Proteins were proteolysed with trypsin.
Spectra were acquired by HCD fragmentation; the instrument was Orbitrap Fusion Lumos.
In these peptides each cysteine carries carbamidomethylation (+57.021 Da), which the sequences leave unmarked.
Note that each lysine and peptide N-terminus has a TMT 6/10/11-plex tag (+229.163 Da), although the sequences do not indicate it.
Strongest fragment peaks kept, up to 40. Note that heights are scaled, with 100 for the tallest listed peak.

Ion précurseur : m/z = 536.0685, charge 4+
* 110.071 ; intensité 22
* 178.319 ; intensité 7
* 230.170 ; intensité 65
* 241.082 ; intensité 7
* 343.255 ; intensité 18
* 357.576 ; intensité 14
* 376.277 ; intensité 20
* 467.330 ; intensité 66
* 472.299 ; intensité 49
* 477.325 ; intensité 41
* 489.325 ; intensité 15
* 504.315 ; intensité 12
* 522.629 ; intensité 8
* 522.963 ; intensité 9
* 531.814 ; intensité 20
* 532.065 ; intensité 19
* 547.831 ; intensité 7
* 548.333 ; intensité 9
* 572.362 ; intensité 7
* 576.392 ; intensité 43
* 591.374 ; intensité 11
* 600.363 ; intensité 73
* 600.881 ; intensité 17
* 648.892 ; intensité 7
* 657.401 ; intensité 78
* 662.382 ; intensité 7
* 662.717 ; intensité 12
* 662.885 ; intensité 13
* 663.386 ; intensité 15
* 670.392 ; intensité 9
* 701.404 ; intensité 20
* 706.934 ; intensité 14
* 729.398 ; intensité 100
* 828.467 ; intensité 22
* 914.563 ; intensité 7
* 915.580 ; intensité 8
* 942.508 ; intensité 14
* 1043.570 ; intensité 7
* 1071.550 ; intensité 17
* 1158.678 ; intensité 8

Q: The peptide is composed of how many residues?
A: It has 12 residues.

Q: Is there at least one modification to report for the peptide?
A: No, none to report.

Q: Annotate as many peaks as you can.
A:
- y1 +K, 376.277
- y2 +T, 477.325
- y3 +V, 576.392
- y4++ +K, 467.330
- y5+++ +H, 357.576
- y7++ +NE, 657.401
- y8++ +V, 706.934
- b1 +L, 343.255
- b2 +E, 472.299
- b3 +Q, 600.363
- b4 +E, 729.398
- b5 +V, 828.467
- b6 +N, 942.508
- b7 +E, 1071.550
- b9+++ +HK, 522.629
- y6-H2O++, 591.374
- y7-NH3++, 648.892
- a3, 572.362
- a4, 701.404
- parent-NH3++++, 531.814
- imm H, 110.071
- intact tag, 230.170
- b9+++ isotope, 522.963
- parent-NH3++++ isotope, 532.065

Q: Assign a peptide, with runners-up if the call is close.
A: LEQEVNEHKVTK
Posterior probability: 99%

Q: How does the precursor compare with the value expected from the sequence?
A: The computed m/z is 536.0688; the error is therefore -0.5 ppm.

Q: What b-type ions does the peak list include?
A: b1, b2, b3, b4, b5, b6, b7 and b9.

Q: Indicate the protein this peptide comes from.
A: Rho-associated protein kinase 1 (ROCK1, Q13464), residues 684 to 695.